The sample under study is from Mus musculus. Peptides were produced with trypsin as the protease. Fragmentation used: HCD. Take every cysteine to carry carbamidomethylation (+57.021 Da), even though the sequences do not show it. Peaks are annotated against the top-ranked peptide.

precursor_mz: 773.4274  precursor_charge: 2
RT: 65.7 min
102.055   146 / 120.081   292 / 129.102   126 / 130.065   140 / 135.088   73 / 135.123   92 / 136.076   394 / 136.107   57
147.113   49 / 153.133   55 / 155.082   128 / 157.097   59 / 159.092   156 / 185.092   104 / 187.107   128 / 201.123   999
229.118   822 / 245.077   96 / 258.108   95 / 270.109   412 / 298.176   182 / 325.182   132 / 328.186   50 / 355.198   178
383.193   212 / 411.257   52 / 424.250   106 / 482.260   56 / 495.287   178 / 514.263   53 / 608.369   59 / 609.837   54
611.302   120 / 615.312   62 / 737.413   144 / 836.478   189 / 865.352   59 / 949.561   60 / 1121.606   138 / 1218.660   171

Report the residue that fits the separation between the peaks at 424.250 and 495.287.
That is a gap of 71.037, so it matches alanine (A) (residue mass 71.037).

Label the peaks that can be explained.
- 102.055: immonium E
- 129.102: int(VG-CO)
- 135.123: y1-H2O+
- 136.107: y1-NH3+
- 153.133: y1+
- 155.082: int(PG)
- 157.097: int(VG)
- 201.123: a2+
- 229.118: b2+
- 270.109: int(PGD)
- 325.182: y3+
- 328.186: b3+
- 383.193: int(PGDI)
- 424.250: y4+
- 482.260: b5+
- 495.287: y5+
- 608.369: y6+
- 609.837: y12++
- 611.302: int(PGDIVE)
- 737.413: y7+
- 836.478: y8+
- 949.561: y9+
- 1121.606: y11+
- 1218.660: y12+

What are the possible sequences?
{"DIVPGDIVEIAVGDK(+6.02)": "99%"}